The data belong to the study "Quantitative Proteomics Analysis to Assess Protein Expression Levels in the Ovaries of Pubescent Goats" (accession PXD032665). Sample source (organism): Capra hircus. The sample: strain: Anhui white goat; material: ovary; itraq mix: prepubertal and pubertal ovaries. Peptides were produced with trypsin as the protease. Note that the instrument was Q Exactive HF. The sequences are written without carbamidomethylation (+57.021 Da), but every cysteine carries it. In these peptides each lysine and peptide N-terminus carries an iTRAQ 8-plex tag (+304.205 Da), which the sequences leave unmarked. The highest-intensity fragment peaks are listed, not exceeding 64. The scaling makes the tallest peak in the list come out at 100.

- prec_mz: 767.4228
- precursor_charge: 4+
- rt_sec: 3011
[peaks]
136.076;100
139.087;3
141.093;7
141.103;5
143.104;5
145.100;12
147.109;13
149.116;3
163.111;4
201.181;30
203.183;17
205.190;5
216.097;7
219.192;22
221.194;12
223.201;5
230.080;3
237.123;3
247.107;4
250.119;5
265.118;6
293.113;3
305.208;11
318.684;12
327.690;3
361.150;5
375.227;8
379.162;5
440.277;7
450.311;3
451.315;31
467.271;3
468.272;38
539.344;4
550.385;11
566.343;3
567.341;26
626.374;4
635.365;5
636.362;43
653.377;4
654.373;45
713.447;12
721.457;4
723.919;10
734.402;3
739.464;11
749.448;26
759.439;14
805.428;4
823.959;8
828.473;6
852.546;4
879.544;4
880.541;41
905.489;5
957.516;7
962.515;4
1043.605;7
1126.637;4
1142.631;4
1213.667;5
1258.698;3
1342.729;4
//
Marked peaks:
ion	m/z
imm(Y)	136.076
b3	654.373
b3-H2O	636.362
b5	880.541
b1	468.272
y1	451.315
b4-H2O	749.448
b2	567.341
y8 2+	759.439
y3	713.447
y2	550.385
cleaved tag	305.208
y7 2+	723.919
a1	440.277
y5	957.516
b6	1043.605
int(TN)	216.097
y4	828.473
int(YT)	265.118
int(YTN)	379.162
int(YTN-H2O)	361.150
a2	539.344
b7-H2O	1126.637
int(YT-H2O)	247.107
a3	626.374
a5	852.546
int(YT-CO)	237.123
b8	1258.698
Proposed peptide: YVSLIYTNYQAGKEDYVK
Est. probability: 99%
Formula: C121[13C]21H220N31[15N]3O40 | Calculated mass: 3065.6842 Da | Error: -7.2 ppm | Share of listed intensity explained: 66% | Taxon: Capra hircus | Measured neutral mass: 3065.662 Da | Order taken from the database: T7-N8, Y9-Q10, G12-K13